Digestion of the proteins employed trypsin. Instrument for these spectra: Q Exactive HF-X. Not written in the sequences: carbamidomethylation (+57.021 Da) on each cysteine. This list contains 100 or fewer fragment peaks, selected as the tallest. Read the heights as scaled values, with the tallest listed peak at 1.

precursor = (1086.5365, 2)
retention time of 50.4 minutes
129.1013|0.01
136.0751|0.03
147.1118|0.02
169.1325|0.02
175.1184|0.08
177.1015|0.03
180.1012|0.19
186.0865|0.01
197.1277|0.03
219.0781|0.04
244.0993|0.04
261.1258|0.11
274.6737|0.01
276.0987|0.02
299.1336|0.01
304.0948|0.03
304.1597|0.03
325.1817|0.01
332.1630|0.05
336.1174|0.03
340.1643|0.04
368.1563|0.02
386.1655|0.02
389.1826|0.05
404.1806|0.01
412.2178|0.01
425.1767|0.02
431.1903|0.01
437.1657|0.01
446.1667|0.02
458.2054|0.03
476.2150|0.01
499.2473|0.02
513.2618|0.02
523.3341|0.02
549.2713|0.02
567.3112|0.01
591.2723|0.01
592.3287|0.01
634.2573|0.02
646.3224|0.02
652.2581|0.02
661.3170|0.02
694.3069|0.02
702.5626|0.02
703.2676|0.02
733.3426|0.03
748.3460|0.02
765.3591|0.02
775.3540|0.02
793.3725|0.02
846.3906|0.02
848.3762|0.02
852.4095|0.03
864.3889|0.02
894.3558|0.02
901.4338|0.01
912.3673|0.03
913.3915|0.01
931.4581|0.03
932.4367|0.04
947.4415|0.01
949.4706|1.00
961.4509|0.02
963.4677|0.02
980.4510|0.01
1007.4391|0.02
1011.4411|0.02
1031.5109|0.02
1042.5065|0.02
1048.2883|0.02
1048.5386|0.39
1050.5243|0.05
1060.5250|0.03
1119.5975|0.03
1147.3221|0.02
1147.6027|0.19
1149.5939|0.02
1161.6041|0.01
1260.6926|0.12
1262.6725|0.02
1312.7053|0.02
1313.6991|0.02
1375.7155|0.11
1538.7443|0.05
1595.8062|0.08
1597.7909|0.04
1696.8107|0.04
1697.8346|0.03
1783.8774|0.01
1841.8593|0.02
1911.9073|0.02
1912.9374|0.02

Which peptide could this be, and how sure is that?
* LM(+15.99)AGSTGYDLVVPSSNFLER (99%)

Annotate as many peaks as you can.
136.0751 imm. Y; 175.1184 y1; 197.1277 b2-CH4SO; 219.0781 int(M(+15.99)A); 261.1258 b2; 276.0987 int(M(+15.99)AG); 304.1597 y2; 332.1630 b3; 336.1174 int(GYD); 386.1655 int(PSSN); 389.1826 b4; 412.2178 b5-CH4SO; 437.1657 int(TGYD); 458.2054 b5-H2O; 476.2150 b5; 513.2618 b6-CH4SO; 848.3762 b9-CH4SO; 852.4095 y7; 894.3558 b9-H2O; 912.3673 b9; 931.4581 y8-H2O; 932.4367 y8-NH3; 949.4706 y8; 1007.4391 b10-H2O; 1031.5109 y9-NH3; 1048.5386 y9; 1060.5250 b11-CH4SO; 1147.6027 y10; 1260.6926 y11; 1375.7155 y12; 1595.8062 y14; 1783.8774 y16

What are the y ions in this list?
y1, y2, y7, y8, y9, y10, y11, y12, y14 and y16.